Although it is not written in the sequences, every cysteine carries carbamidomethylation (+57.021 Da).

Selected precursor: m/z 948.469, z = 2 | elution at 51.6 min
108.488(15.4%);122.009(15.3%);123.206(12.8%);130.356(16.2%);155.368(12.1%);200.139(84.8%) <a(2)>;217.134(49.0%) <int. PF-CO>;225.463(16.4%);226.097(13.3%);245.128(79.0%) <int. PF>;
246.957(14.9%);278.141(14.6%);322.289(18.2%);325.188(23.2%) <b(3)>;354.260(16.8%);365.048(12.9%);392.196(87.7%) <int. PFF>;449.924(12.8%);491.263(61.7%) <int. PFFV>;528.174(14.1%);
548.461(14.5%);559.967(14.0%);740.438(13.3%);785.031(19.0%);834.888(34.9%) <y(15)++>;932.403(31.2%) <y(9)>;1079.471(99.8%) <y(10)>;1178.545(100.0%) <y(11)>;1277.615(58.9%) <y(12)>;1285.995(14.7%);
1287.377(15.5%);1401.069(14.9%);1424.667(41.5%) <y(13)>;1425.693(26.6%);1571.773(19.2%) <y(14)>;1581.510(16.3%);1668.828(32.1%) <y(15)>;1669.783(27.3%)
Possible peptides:
1. NLPFFVVFSNDHSSGTK, very likely, 90%
Bond coverage: 7 of 16 | From protein: Growth/differentiation factor 2 (GDF2, Q9UK05) | Residues: 250-266 | Organism: Homo sapiens | Measured neutral mass: 1894.923 Da

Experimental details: The origin of the sample is Homo sapiens. The proteins had been digested by trypsin. The fragments were produced by HCD.